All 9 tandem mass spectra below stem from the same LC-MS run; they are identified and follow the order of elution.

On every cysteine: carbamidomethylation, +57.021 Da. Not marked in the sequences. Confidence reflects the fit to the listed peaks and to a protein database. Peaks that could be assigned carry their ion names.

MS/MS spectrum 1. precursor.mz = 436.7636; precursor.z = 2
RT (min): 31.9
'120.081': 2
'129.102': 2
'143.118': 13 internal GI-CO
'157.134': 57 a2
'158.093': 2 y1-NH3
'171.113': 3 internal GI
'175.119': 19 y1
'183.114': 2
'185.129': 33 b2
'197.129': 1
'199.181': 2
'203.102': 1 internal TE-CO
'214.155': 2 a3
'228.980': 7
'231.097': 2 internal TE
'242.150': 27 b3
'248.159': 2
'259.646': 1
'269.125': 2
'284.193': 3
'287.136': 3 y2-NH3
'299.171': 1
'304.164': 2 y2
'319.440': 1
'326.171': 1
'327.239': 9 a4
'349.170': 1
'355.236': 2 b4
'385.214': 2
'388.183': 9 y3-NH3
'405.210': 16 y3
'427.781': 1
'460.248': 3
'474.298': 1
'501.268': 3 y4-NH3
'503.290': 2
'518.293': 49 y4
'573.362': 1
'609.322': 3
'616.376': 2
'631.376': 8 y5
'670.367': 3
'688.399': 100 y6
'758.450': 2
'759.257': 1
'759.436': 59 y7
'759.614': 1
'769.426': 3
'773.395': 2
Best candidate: LAGIITER
Confidence in the match: very high
Mods: none
Mass error: -0.1 ppm
Bonds covered: 7 of 7
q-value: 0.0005
Stretches of unproven order: none

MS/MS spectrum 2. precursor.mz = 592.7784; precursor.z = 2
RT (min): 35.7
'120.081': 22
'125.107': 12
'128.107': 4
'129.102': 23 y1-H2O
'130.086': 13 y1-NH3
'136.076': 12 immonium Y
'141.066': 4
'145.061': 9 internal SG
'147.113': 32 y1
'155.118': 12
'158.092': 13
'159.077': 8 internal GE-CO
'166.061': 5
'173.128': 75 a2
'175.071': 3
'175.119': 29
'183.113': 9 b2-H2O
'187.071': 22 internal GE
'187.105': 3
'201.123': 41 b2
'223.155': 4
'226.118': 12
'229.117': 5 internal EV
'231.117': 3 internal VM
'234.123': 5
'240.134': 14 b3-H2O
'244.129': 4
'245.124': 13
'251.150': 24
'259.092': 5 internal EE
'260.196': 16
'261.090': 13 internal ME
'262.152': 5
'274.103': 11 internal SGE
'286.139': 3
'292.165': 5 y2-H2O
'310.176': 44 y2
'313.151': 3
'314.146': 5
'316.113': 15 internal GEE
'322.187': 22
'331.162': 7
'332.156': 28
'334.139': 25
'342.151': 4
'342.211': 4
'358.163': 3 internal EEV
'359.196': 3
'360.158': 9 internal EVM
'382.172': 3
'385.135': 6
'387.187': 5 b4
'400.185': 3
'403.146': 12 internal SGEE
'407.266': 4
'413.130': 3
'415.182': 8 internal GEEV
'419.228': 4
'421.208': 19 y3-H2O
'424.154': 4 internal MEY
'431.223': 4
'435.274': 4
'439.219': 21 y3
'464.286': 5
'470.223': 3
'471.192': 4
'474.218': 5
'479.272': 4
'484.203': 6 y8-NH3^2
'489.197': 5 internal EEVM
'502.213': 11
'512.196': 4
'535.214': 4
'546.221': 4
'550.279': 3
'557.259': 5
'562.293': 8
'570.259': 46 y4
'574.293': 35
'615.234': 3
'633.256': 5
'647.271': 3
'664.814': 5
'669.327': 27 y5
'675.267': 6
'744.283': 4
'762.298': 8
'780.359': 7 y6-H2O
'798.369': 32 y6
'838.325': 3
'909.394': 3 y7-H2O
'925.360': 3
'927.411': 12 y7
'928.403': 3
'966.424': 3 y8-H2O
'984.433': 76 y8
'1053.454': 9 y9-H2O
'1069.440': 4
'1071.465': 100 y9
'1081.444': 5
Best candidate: LSGEEVMEYK
Confidence in the match: very high
Mods: none
Mass error: -0.7 ppm
Bonds covered: 9 of 9
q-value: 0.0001
Stretches of unproven order: none

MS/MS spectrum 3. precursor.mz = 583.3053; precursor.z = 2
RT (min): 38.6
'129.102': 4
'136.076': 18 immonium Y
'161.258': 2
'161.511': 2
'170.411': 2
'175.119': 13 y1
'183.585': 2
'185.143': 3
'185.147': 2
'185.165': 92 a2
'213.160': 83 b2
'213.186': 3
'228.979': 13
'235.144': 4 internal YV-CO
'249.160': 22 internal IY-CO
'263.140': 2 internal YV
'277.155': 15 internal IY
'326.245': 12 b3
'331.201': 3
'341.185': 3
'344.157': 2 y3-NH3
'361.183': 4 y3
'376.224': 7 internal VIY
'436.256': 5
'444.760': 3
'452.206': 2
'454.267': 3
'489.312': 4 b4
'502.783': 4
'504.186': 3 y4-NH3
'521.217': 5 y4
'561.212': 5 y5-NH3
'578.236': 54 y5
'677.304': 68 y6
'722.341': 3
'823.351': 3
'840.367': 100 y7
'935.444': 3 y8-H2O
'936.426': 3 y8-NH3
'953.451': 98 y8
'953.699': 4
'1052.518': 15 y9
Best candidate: IVIYVGCGER
Confidence in the match: very high
Mods: only the fixed ones
Mass error: -0.1 ppm
Bonds covered: 8 of 9
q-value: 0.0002
Stretches of unproven order: G8-E9

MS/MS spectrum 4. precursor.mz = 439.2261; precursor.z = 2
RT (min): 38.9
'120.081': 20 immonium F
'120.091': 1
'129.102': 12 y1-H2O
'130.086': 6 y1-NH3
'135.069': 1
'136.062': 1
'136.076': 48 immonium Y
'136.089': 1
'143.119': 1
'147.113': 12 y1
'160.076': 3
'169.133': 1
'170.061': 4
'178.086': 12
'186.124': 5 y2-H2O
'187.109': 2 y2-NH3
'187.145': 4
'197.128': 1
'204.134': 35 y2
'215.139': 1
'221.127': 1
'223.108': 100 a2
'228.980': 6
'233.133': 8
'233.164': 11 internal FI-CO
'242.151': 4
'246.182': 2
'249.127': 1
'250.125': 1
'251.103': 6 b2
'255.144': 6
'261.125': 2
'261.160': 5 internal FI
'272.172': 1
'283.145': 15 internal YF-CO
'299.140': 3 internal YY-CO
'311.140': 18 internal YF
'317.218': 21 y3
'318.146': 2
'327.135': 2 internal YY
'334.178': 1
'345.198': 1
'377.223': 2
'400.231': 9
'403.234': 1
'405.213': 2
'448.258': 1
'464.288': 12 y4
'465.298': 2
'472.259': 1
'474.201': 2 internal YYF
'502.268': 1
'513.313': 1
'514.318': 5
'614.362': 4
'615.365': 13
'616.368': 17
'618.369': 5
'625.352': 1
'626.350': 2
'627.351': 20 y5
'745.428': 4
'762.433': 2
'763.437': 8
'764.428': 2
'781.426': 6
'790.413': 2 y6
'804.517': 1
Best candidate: SYYFIGK
Confidence in the match: very high
Mods: none
Mass error: -0.6 ppm
Bonds covered: 6 of 6
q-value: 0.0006
Stretches of unproven order: none

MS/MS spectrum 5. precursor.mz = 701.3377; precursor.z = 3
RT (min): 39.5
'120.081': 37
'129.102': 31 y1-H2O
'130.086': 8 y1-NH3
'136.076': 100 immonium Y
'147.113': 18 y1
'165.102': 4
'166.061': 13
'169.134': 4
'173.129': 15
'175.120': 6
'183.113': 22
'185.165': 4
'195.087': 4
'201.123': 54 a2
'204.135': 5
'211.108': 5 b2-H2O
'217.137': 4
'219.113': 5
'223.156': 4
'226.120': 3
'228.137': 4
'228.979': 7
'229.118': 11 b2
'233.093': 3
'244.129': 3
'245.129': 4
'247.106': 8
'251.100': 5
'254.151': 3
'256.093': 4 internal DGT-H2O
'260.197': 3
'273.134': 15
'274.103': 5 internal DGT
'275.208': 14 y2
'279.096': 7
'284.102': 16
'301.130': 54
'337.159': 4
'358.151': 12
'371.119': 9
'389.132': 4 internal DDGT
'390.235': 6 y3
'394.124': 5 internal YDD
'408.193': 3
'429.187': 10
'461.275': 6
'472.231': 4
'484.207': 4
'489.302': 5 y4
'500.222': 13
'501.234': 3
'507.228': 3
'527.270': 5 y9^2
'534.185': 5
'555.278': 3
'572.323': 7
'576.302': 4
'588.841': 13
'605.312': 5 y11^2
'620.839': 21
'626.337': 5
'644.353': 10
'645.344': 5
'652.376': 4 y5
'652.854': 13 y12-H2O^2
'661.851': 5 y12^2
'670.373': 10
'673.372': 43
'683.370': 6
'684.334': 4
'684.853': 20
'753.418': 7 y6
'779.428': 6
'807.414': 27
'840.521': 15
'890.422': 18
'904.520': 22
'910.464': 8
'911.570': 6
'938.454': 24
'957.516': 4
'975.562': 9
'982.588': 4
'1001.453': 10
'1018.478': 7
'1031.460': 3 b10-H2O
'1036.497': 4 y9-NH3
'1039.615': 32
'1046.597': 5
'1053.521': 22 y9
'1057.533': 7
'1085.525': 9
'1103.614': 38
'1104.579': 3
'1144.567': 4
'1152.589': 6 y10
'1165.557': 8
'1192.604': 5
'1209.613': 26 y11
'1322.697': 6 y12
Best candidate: EVYDDGTIGVNGETYVDKK
Confidence in the match: very high
Mods: none
Mass error: +2.9 ppm
Bonds covered: 11 of 18
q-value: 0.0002
Stretches of unproven order: E1-V2, Y3-T7, N11-E13

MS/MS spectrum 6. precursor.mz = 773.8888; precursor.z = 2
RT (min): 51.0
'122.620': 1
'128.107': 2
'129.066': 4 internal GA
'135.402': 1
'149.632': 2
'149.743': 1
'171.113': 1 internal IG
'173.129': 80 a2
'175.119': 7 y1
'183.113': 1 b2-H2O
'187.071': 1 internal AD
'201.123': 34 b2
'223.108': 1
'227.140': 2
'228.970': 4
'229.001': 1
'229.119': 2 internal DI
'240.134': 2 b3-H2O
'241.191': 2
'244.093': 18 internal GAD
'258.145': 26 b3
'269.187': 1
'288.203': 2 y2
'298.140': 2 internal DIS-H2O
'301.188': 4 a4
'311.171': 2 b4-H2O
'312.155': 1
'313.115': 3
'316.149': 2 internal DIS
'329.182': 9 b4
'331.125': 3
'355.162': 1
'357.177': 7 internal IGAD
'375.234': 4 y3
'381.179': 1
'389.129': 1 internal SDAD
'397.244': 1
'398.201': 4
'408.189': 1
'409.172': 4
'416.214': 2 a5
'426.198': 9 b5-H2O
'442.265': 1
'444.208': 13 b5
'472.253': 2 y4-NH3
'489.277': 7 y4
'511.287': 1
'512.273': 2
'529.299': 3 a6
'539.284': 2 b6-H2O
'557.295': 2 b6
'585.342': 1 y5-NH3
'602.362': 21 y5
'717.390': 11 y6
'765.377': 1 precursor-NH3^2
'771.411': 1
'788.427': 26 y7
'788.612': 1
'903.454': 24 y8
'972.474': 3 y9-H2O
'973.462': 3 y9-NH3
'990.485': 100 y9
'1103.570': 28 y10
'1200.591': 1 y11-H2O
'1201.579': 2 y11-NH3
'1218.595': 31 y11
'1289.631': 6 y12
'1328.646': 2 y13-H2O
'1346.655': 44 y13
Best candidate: SIGADISDADINSIR
Confidence in the match: very high
Mods: none
Mass error: -0.3 ppm
Bonds covered: 13 of 14
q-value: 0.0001
Stretches of unproven order: S1-I2

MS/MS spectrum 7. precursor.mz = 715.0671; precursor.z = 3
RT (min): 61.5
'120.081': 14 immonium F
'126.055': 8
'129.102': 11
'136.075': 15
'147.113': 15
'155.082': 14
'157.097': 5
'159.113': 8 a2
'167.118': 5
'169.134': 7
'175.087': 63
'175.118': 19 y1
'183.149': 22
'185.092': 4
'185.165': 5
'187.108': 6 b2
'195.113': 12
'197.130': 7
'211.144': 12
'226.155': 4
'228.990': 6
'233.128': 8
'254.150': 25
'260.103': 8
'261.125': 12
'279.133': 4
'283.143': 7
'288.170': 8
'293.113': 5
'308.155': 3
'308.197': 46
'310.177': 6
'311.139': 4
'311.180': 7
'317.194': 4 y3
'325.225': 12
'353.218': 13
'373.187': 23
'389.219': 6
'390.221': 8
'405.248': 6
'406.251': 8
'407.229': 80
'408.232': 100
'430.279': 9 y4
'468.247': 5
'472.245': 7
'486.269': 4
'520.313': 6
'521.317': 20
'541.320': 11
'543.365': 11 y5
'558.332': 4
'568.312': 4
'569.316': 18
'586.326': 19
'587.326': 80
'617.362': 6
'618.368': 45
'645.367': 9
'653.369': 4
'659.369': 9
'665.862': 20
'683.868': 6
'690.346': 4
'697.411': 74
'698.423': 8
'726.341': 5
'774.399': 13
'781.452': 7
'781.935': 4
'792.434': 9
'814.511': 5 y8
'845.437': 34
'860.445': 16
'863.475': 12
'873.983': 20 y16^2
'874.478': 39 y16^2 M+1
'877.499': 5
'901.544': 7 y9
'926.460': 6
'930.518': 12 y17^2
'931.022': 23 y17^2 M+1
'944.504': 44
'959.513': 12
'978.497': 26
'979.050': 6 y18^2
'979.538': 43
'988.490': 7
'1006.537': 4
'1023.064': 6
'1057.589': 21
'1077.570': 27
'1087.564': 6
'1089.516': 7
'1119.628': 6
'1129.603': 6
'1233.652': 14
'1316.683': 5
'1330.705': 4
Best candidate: VSPLGENRFELSTGIIIAAR
Confidence in the match: high
Mods: none
Mass error: -0.1 ppm
Bonds covered: 9 of 19
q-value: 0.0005
Stretches of unproven order: V1-S2, G5-L11, T13-I15

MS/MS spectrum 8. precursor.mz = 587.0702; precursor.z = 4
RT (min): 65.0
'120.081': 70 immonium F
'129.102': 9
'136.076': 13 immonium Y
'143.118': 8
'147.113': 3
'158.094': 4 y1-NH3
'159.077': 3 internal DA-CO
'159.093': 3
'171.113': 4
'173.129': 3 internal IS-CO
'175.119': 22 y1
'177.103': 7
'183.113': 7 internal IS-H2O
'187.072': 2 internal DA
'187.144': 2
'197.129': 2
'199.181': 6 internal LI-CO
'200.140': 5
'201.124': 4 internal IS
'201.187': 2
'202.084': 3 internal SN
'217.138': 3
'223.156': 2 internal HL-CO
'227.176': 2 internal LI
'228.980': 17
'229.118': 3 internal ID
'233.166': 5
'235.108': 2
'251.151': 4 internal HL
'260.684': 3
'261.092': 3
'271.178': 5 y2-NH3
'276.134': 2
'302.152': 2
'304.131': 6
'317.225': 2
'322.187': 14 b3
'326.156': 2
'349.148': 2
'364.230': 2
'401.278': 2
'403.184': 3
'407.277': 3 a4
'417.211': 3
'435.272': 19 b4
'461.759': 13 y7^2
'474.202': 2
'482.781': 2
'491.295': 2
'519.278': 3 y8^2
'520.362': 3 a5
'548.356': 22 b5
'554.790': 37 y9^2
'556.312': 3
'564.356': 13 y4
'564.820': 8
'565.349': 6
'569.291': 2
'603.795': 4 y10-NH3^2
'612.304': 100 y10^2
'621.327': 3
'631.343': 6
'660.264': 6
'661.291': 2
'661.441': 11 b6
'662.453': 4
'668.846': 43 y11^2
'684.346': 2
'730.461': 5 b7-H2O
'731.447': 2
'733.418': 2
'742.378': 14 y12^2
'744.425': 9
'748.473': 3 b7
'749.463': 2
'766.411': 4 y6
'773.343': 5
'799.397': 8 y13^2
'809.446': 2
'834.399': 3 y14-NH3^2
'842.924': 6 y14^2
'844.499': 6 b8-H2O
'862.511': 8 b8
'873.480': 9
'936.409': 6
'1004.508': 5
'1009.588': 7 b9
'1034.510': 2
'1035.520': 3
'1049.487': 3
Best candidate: LAHLIISNFIDADRSDYLLR
Confidence in the match: very high
Mods: none
Mass error: -1.0 ppm
Bonds covered: 14 of 19
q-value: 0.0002
Stretches of unproven order: L1-H3, S15-D16, Y17-L19

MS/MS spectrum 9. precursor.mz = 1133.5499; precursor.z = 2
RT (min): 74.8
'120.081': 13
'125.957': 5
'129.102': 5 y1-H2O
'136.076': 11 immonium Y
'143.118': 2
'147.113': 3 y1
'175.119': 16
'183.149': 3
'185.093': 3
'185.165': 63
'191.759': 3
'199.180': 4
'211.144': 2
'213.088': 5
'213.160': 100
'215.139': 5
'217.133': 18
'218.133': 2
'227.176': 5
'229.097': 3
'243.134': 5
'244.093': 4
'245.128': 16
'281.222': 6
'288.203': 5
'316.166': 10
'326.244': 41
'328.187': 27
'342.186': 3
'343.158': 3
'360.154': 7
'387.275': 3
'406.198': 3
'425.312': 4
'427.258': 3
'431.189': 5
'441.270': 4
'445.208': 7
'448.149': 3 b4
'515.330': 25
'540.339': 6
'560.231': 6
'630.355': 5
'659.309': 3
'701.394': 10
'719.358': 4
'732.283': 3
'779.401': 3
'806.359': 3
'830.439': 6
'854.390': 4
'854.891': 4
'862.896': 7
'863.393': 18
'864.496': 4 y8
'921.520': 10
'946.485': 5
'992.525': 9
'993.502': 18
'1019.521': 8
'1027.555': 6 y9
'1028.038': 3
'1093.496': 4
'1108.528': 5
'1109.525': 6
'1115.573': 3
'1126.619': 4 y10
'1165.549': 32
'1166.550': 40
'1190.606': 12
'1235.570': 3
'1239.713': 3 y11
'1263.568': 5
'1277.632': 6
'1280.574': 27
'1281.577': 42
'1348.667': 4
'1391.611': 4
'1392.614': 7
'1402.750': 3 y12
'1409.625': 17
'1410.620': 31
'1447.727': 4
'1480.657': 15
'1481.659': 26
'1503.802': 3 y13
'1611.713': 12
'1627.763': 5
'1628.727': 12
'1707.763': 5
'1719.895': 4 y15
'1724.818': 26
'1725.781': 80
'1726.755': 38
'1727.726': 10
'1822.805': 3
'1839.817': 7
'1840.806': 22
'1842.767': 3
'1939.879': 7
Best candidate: GM(ox)NEVSETYIVYGVYDIVAK
Confidence in the match: high
Mods: oxidation on M2
Mass error: -1.0 ppm
Bonds covered: 9 of 19
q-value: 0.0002
Stretches of unproven order: G1-E4, S6-E7, G13-A19

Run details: Conditions of this sample: organism: Metallosphaera javensis; material: whole cells; treatment: none (host monoculture). Proteins were subjected to digestion with trypsin. Precursors were fragmented using HCD; instrument: Orbitrap Exploris 480.